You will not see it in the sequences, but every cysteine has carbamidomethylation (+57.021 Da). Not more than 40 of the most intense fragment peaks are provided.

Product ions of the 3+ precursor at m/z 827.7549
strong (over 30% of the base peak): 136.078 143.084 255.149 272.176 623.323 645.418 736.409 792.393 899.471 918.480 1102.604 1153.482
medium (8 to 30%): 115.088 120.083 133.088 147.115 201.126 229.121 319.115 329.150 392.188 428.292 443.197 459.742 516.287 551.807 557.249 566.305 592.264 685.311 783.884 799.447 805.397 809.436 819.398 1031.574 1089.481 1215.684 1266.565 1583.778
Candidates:
1. YRELQDIIAILGM(+15.99)DELSDNEK | 0.90
PTMs: oxidation on M13
Elemental formula: C106H173N27O39S
Theoretical neutral mass: 2480.2105 Da
Mass error: +13.0 ppm
Intensity explained: 32%
Cleavages seen: 8 of 20
From protein: ATP synthase subunit beta (atpD, A0AAW8R8P2)
Matched peaks:
m/z 136.078: Y immonium
m/z 147.115: y1
m/z 459.742: b7++
m/z 516.287: b8++
m/z 551.807: b9++
m/z 592.264: y5
m/z 805.397: b6
m/z 918.480: b7
m/z 1031.574: b8
m/z 1089.481: y10-CH4SO
m/z 1102.604: b9
m/z 1153.482: y10
m/z 1215.684: b10
m/z 1266.565: y11

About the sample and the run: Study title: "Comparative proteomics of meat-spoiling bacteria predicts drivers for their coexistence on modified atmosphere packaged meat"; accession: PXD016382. Conditions of this sample: material: bacterial cells; medium: meat simulation medium; time: exponential growth phase. Peptides were produced with trypsin as the protease. How were the spectra acquired? On Q Exactive HF-X, using HCD.